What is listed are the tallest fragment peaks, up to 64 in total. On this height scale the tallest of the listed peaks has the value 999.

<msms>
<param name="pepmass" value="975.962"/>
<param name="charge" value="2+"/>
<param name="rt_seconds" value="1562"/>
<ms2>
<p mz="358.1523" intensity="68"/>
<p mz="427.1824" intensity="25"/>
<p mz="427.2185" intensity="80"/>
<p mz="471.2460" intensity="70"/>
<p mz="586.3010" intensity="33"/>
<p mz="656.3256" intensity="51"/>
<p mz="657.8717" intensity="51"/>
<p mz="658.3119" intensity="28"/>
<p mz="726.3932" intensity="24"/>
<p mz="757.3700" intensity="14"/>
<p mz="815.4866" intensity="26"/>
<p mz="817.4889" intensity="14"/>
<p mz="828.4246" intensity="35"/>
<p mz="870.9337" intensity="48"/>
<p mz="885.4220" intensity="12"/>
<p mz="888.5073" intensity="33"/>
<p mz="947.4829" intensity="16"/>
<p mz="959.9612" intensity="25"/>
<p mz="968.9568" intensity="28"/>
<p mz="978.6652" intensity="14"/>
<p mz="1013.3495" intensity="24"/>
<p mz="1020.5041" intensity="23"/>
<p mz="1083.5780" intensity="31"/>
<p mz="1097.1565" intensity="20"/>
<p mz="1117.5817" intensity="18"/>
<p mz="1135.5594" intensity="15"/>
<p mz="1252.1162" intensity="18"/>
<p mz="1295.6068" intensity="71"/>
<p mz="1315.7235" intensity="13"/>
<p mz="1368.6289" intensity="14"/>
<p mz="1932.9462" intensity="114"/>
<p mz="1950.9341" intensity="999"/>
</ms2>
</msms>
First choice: GHYLNATAGTC[Carbamidomethyl]EEMIKR (toss-up) / GHYLNATAGTC[Carbamidomethyl]EEMLKR (toss-up)
Leucine and isoleucine cannot be told apart here.
Neutral mass: 1949.909 Da
Assigned peaks for the leading candidate: p (1950.9341), y11 (1295.6068), b3 (358.1523), b6 (656.3256), b7 (757.3700), b9 (885.4220)

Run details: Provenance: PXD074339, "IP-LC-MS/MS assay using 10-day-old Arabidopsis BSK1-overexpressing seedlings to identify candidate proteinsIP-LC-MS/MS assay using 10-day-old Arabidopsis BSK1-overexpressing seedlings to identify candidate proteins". Species: Arabidopsis thaliana. Sample details: material: seedlings; time: 10 days; extract: anti-GFP immunoprecipitation. Protease used: trypsin. MS instrument: timsTOF Pro | fragmentation: CID.